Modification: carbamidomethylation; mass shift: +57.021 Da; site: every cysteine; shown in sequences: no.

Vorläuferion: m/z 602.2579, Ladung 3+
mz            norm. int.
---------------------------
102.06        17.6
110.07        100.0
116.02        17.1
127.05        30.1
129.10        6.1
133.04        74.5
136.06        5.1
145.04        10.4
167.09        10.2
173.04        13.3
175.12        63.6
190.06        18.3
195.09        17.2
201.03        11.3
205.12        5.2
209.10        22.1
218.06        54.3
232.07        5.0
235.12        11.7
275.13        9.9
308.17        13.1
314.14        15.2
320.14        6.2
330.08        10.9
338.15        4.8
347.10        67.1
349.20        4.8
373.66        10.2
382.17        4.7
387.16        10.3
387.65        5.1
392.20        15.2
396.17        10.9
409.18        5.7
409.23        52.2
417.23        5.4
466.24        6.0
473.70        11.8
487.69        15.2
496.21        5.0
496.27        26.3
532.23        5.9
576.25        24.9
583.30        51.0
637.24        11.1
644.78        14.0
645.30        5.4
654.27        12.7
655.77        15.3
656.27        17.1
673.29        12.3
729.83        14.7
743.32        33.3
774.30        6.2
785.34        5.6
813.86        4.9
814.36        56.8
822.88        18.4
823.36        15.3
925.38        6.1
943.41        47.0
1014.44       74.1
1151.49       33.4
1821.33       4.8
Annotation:
ion	m/z
y1 +R	175.12
y3 +PH	409.23
y3^2	205.12
y4 +S	496.27
y5 +S	583.30
y6 +C	743.32
y7 +A	814.36
y8 +E	943.41
y9 +A	1014.44
y10 +H	1151.49
y10^2	576.25
y11^2 +H	644.78
y12^2 +G	673.29
y13^2 +L	729.83
y15^2 +GE	822.88
b2 +CG	218.06
b3 +E	347.10
b6 +LGH	654.27
b7^2 +H	396.17
b9^2 +AE	496.21
y3-NH3	392.20
y8-H2O	925.38
y14-H2O^2	785.34
y15-H2O^2	813.86
b7-H2O^2	387.16
a1	133.04
a2	190.06
internal-GH-CO	167.09
internal-GH	195.09
internal-HA	209.10
internal-AC	232.07
internal-PH	235.12
internal-HH	275.13
internal-LGH	308.17
internal-HAE-H2O	320.14
internal-HAE	338.15
internal-HAEA	409.18
imm. E	102.06
imm. H	110.07
Best match: CGELGHHAEACSSPHR 99%
Intensity explained: 80%
Bonds covered: 14 of 15
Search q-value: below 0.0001
From protein: Zinc knuckle domain-containing protein (NCU05800, V5ILT0)
Location: 12-27
Protein's organism: Neurospora crassa
Observed mass: 1803.752 Da
Residues whose order the peaks leave open: P14-H15

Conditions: Biological source: Neurospora crassa. Conditions of this sample: strain: FGSC 2489; genotype: wild type; medium: Vogel's salts, pre-grown on 2% sucrose; treatment: D-galacturonic acid + L-rhamnose; dose: 1 mM each; time: 2 minute. The protein sample was treated with trypsin for digestion. Acquisition was done on Q Exactive.